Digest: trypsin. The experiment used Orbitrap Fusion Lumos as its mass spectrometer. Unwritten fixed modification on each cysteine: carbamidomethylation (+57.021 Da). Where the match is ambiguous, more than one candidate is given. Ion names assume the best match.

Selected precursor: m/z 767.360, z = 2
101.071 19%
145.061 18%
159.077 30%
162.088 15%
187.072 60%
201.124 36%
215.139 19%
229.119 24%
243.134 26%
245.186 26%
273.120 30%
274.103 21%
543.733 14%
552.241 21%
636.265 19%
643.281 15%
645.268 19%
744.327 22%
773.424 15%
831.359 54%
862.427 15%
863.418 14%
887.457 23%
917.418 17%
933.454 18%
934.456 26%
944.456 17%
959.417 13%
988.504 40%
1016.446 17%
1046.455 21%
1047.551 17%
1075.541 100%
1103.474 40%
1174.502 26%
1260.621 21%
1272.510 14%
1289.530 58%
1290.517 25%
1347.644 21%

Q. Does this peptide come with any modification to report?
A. No, nothing to report.

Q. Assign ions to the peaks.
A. y2 245.186, y6 773.424, y7 887.457, y8 988.504, y9 1075.541, y11 1260.621, y12 1347.644, b2 187.072, b3 274.103, b9 917.418, b10 1046.455, b11 1174.502, b12 1289.530, b12(2+) 645.268, b12-NH3 1272.510, b12-H2O(2+) 636.265, a2 159.077, SG internal 145.061, DL-CO internal 201.124, DL internal 229.119, SGQ internal 273.120, Imm-Q 101.071

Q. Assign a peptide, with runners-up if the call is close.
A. GESGQSTNREQDLL
Est. probability: 99%

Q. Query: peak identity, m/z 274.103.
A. The ion b3 gives the peak at m/z 274.103; it corresponds to the first 3 residues (GES), charge 1+.

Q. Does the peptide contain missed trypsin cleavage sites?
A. 1 in total, after R9.